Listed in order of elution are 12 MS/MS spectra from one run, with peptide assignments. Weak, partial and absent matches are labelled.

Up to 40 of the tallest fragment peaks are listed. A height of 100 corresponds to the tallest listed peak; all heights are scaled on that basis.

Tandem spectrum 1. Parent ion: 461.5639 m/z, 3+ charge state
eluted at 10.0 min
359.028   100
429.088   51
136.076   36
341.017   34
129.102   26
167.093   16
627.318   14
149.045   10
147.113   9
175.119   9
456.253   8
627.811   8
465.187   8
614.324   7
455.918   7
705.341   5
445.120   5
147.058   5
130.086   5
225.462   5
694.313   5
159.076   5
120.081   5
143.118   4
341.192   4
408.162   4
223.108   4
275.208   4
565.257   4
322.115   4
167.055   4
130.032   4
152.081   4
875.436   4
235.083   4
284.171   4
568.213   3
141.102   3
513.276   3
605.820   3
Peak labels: 147.113 y1 | 275.208 y2 | 705.341 y5 | 875.436 y7 | 565.257 b5 | 129.102 y1-H2O | 130.086 y1-NH3 | 136.076 imm(Y)
Candidate: KYSEGLEED(cam)KK, probability 15%; alternatively KYSEGLE(cam)EDKK, probability 10%; alternatively KYSEGLEE(cam)DKK, probability 10%
These differ only in where the modification sits.

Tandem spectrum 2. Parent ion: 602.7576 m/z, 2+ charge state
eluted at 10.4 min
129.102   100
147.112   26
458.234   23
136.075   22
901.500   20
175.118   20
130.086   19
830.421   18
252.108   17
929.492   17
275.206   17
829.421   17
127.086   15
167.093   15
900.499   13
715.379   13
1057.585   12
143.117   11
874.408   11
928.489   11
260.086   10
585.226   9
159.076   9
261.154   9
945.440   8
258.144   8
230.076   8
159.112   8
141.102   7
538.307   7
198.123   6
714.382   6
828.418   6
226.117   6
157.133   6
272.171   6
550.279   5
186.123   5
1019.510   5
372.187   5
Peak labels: 175.118 y1 | 458.234 y4 | 945.440 y9 | 260.086 b2
Candidate: (cam)-SDATEADPEGR, probability 20%; alternatively SD(cam)ATEADPEGR, probability 15%
These differ only in where the modification sits.

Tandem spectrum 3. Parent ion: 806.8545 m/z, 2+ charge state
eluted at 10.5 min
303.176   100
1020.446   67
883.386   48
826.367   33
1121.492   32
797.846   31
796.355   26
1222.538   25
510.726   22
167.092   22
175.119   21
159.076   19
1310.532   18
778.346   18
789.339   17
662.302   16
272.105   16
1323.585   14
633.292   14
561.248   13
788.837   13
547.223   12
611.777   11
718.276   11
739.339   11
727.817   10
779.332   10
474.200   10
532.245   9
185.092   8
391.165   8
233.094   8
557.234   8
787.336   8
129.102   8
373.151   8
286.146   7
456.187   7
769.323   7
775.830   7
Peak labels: 175.119 y1 | 303.176 y2 | 532.245 y4 | 633.292 y5 | 796.355 y6 | 883.386 y7 | 1020.446 y8 | 510.726 y8(2+) | 1121.492 y9 | 561.248 y9(2+) | 1222.538 y10 | 611.777 y10(2+) | 1323.585 y11 | 662.302 y11(2+) | 727.817 y12(2+) | 778.346 y13(2+) | 159.076 b2 | 391.165 b4 | 1310.532 b12 | 286.146 y2-NH3 | 779.332 y6-NH3 | 272.105 b3-H2O | 373.151 b4-H2O | 474.200 b5-H2O | 797.846 precursor-H2O(2+) | 233.094 internal TM
Candidate: GTMTTTHSYTGD(cam)QR, probability 70%

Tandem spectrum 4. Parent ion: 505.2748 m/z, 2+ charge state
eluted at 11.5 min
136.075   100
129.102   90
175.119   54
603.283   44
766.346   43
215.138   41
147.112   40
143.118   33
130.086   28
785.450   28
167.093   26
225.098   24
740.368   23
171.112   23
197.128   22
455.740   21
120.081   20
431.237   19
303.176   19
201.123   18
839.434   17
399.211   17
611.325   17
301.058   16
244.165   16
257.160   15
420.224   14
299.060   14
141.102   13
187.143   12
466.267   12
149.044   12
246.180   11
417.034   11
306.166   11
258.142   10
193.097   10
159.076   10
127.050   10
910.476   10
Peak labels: 175.119 y1 | 611.325 y4 | 306.166 y4(2+) | 740.368 y5 | 839.434 y6 | 420.224 y6(2+) | 910.476 y7 | 455.740 y7(2+) | 171.112 b2 | 143.118 a2
Candidate: VAVEH(cam)LER, probability 55%; alternatively VAVEHLE(cam)R, probability 20%
These differ only in where the modification sits.

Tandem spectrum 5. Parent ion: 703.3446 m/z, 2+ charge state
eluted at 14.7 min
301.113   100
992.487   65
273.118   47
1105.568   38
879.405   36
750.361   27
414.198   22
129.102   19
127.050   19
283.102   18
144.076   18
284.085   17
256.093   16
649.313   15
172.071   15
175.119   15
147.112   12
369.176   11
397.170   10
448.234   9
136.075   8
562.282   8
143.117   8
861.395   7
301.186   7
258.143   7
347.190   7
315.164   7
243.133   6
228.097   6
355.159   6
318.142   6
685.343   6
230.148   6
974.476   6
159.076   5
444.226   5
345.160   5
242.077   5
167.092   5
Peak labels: 147.112 y1 | 347.190 y3 | 448.234 y4 | 562.282 y5 | 649.313 y6 | 750.361 y7 | 879.405 y8 | 992.487 y9 | 1105.568 y10 | 172.071 b1 | 301.113 b2 | 414.198 b3 | 129.102 y1-H2O | 258.143 y2-H2O | 861.395 y8-H2O | 974.476 y9-H2O | 283.102 b2-H2O | 284.085 b2-NH3 | 397.170 b3-NH3 | 144.076 a1 | 273.118 a2 | 243.133 internal EI
Candidate: (cam)-NEILETSNTAEK, probability 55%; alternatively NE(cam)ILETSNTAEK, probability 25%
These differ only in where the modification sits.

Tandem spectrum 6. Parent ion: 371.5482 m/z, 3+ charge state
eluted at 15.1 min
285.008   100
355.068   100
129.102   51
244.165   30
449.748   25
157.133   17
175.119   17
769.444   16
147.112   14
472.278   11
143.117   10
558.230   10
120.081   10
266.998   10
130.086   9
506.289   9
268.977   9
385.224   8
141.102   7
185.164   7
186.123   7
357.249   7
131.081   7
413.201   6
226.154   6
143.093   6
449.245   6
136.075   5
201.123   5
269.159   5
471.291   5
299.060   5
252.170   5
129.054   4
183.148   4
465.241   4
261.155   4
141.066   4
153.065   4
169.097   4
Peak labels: 147.112 y1 | 244.165 y2 | 357.249 y3 | 472.278 y4 | 769.444 y7 | 385.224 y7(2+) | 129.102 y1-H2O | 130.086 y1-NH3 | 226.154 y2-H2O | 131.081 a1
Candidate: (cam)-TGKPSLDLPK, probability 60%; alternatively TGK(cam)PSLDLPK, probability 15%
These differ only in where the modification sits.

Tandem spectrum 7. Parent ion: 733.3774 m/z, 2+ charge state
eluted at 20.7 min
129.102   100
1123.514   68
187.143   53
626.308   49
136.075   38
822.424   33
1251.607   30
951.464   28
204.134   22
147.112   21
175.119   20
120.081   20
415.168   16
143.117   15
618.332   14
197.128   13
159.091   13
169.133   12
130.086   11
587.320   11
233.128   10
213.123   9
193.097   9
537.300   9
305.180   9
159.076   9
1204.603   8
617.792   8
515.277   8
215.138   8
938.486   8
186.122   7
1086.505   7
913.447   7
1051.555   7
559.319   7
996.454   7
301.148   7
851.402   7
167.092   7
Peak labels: 175.119 y1 | 618.332 y5 | 822.424 y7 | 951.464 y8 | 1123.514 y9 | 1251.607 y10 | 626.308 y10(2+) | 215.138 b2 | 515.277 b4 | 617.792 y10-NH3(2+) | 197.128 b2-H2O | 187.143 a2 | 301.148 internal KD(cam) | 120.081 imm(F) | 159.091 imm(W)
Candidate: TIKD(cam)EGFGSLWR, probability 75%

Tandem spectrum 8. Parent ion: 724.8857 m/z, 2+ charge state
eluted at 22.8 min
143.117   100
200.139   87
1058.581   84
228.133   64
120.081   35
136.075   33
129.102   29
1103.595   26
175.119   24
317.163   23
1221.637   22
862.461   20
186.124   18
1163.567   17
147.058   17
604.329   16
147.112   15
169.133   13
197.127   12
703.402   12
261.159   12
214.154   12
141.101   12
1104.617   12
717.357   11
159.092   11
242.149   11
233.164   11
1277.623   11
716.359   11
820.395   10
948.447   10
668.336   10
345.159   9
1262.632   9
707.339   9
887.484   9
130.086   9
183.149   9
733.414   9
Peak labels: 175.119 y1 | 733.414 y7 | 862.461 y8 | 1058.581 y10 | 1221.637 y11 | 228.133 b2 | 716.359 b6 | 200.139 a2 | 169.133 internal PV-CO | 197.127 internal PV | 136.075 imm(Y)
Candidate: (cam)-GLYPVETISTVGR, probability 35%

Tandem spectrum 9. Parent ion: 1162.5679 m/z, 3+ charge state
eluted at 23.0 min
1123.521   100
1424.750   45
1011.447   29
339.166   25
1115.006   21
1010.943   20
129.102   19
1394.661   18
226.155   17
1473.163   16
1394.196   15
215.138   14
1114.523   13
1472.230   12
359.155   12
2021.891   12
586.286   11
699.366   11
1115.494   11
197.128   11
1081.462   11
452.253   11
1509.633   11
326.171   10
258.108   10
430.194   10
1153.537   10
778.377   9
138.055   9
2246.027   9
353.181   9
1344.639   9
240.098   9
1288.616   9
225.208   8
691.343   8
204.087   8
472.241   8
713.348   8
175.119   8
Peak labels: 713.348 y6 | 1081.462 y9 | 1509.633 y13 | 1010.943 y18(2+) | 2246.027 y20 | 1123.521 y20(2+) | 1344.639 y24(2+) | 1394.196 y25(2+) | 1472.230 y27(2+) | 215.138 b2 | 472.241 b4 | 699.366 b7 | 129.102 y1-H2O | 1114.523 y20-H2O(2+) | 1115.006 y20-NH3(2+) | 197.128 b2-H2O | 326.171 b3-H2O | 226.155 internal PK | 240.098 internal EQ-H2O | 258.108 internal EQ | 359.155 internal TEQ | 430.194 internal TEQA | 1011.447 y18(2+) isotope
Candidate: ITEQAGVVLTLDPKPIEGDWNGAGC(pam)HTNYSTK, probability 35%

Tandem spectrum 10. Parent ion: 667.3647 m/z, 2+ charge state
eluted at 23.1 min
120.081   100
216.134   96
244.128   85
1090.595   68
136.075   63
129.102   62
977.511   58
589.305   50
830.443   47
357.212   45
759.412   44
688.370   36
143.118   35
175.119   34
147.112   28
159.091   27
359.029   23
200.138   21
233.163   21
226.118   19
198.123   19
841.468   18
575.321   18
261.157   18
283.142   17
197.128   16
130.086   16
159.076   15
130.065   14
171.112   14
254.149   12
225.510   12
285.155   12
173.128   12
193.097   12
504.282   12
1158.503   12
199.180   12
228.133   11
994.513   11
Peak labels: 175.119 y1 | 589.305 y6 | 688.370 y7 | 759.412 y8 | 830.443 y9 | 977.511 y10 | 1090.595 y11 | 244.128 b2 | 357.212 b3 | 504.282 b4 | 575.321 b5 | 226.118 b2-H2O | 216.134 a2 | 143.118 internal AV-CO | 159.076 internal GT | 171.112 internal AV | 228.133 internal AVG | 233.163 internal LF-CO | 261.157 internal LF | 120.081 imm(F)
Candidate: (cam)-SVLFAAVGTAGQR, probability 70%

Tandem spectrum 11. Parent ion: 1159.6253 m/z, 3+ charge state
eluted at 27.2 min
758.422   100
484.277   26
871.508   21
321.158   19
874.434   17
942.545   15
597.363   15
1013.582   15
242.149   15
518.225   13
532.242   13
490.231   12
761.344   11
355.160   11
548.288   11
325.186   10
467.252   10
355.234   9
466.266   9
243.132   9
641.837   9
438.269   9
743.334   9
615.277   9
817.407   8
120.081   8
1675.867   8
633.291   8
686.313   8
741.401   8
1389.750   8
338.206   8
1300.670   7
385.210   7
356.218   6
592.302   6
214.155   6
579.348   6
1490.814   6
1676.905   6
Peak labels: 321.158 y2 | 548.288 y4 | 758.422 y6 | 871.508 y7 | 942.545 y8 | 1013.582 y9 | 1389.750 y12 | 1490.814 y13 | 1675.867 y16 | 242.149 b2 | 355.234 b3 | 484.277 b4 | 597.363 b5 | 1300.670 b11 | 741.401 y6-NH3 | 338.206 b3-NH3 | 466.266 b4-H2O | 467.252 b4-NH3 | 579.348 b5-H2O | 214.155 a2 | 243.132 internal LE | 325.186 internal PLN | 355.160 internal PQE | 356.218 internal LLE | 438.269 internal LPLN | 518.225 internal PQEY | 120.081 imm(F)
Candidate: QLLEIPQEYSVLFLQGGATTQFAALPLNLC(pam)K, probability 40%

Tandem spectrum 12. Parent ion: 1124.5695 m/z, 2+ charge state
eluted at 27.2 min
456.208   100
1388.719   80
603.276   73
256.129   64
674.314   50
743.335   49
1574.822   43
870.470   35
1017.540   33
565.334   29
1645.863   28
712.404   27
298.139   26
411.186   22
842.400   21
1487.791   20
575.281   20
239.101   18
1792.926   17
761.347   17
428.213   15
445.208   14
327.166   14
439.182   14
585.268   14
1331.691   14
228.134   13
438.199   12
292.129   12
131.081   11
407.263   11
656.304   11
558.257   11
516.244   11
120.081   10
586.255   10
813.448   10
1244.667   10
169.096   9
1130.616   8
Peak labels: 407.263 y3 | 565.334 y5 | 712.404 y6 | 813.448 y7 | 870.470 y8 | 1017.540 y9 | 1130.616 y10 | 1244.667 y11 | 1331.691 y12 | 1388.719 y13 | 1487.791 y14 | 1574.822 y15 | 1645.863 y16 | 1792.926 y17 | 256.129 b2 | 327.166 b3 | 456.208 b4 | 603.276 b5 | 674.314 b6 | 761.347 b7 | 438.199 b4-H2O | 585.268 b5-H2O | 656.304 b6-H2O | 743.335 b7-H2O | 842.400 b8-H2O | 131.081 a1 | 228.134 a2 | 428.213 a4 | 575.281 a5 | 169.096 internal PA | 298.139 internal PAE | 445.208 internal PAEF | 516.244 internal PAEFA | 120.081 imm(F)
Candidate: (cam)-TPAEFASVGSNIFGTFGTFLK, probability 50%

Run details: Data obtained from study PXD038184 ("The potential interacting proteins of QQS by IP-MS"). Organism: Arabidopsis thaliana. The sample: material: anthers; time: flower stage 12-15; extract: immunoprecipitate. Cleavage enzyme: trypsin. Fragment spectra were generated by HCD and measured on LTQ.